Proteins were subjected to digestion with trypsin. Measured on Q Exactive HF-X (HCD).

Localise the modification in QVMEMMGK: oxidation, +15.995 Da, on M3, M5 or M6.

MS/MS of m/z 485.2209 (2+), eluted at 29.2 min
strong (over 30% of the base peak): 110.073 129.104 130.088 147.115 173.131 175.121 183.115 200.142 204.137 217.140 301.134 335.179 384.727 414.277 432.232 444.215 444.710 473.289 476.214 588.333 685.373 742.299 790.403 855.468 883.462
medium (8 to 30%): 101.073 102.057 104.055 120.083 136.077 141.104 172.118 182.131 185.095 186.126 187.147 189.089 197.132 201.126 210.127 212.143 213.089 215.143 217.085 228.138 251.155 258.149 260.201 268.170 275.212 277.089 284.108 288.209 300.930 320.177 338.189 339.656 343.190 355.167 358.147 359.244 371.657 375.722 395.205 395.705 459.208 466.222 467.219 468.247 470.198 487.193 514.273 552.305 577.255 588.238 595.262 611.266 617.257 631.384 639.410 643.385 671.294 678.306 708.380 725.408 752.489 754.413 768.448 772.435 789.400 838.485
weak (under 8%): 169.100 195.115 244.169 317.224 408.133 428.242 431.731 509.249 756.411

The modification is on M3: QVM[Oxidation]EMMGK. y4 at 466.222 and y5 at 595.262 can be explained by M3 but not by M5. Ion evidence (y3 at 335.179, y4 at 466.222 and y5 at 595.262) fits M3, not M6.

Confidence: 0.99
Fragment assignments:
- y1-18, 129.10
- y1, 147.12
- precursor-18^2+, 476.21
- y2, 204.14
- y1-17, 130.09
- a2, 200.14
- y3, 335.18
- y6, 742.30
- y6-64, 678.31
- b3-17, 358.15
- M immonium, 104.06
- y5, 595.26
- y4, 466.22
- b4-17, 487.19
- y6-64^2+, 339.66
- y2-18, 186.13
- y5-18, 577.26
- E immonium, 102.06
- b2-18, 210.13
- a1, 101.07
- b2, 228.14
- b5-18, 617.26
- y6^2+, 371.66
- M[Oxidation]EM internal, 408.13